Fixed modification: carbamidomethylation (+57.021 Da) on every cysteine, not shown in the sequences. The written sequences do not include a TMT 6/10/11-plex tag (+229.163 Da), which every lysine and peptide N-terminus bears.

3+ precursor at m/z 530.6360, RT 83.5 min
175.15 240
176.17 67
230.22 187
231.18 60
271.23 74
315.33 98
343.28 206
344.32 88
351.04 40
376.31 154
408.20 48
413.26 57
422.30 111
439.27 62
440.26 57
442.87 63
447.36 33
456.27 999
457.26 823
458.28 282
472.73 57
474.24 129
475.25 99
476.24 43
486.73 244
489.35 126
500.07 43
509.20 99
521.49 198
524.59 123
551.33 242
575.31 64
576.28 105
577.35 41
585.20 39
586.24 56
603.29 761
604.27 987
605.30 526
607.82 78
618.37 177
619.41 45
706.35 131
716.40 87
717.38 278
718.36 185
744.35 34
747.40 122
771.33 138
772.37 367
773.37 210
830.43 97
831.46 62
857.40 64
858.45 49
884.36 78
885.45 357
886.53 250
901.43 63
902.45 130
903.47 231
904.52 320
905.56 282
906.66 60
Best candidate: FELSHEELK
Confidence in the match: 90%
Modifications: only the fixed ones; Calculated mass: 1588.8867 Da; Precursor error: -0.3 ppm; Explained intensity: 12%; Bond coverage: 5 of 8; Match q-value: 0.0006; Species: Paratrimastix pyriformis; Order taken from the database: F1-S4
Fragment matches: 376.31 [y1], 489.35 [y2], 618.37 [y3], 747.40 [y4], 884.36 [y5], 442.87 [y5++], 706.35 [b4], 422.30 [b5++], 551.33 [b7++], 486.73 [b6++ or y6++]

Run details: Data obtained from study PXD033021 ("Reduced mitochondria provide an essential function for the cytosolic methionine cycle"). Sample from Paratrimastix pyriformis. Conditions of this sample: material: cells; tmt channels: differential centrifugation subcellular fractions (LOPIT). Peptides were produced with trypsin as the protease. The instrument was Orbitrap Fusion, and the fragmentation method was CID. Low-resolution MS/MS; allow 0.5 m/z on fragment masses.